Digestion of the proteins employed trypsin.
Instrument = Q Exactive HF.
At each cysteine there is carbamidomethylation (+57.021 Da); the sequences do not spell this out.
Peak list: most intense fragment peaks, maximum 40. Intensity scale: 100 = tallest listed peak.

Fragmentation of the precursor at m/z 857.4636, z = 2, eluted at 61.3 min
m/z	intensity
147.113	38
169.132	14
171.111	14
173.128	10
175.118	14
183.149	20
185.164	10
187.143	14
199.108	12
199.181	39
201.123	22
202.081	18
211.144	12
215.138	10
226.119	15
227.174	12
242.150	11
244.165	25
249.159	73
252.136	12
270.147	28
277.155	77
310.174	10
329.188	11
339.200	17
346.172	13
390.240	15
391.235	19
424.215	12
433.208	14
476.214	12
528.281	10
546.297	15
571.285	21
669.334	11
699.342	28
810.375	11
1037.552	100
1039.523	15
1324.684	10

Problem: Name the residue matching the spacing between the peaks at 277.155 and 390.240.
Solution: They sit 113.085 apart, and that matches leucine or isoleucine (L/I) (residue mass 113.084).

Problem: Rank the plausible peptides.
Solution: YLISSIPLQGAFNYK (prob. 0.99)

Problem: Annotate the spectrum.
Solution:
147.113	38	y1
169.132	14	?
171.111	14	?
173.128	10	int(IS-28)
175.118	14	?
183.149	20	int(IP-28)
185.164	10	?
187.143	14	?
199.108	12	?
199.181	39	int(LI-28)
201.123	22	int(IS)
202.081	18	?
211.144	12	int(IP)
215.138	10	?
226.119	15	?
227.174	12	int(LI)
242.150	11	int(LQ)
244.165	25	?
249.159	73	a2
252.136	12	?
270.147	28	?
277.155	77	b2
310.174	10	y2
329.188	11	?
339.200	17	int(PLQ)
346.172	13	?
390.240	15	b3
391.235	19	?
424.215	12	y3
433.208	14	?
476.214	12	?
528.281	10	?
546.297	15	b5-18
571.285	21	y4
669.334	11	?
699.342	28	y6
810.375	11	y7-17
1037.552	100	y9
1039.523	15	?
1324.684	10	y12

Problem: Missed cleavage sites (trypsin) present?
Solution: None.

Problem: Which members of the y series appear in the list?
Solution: y1, y2, y3, y4, y6, y9 and y12.

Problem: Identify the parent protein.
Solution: Prolactin-inducible protein (PIP, P12273), residues 71 to 85.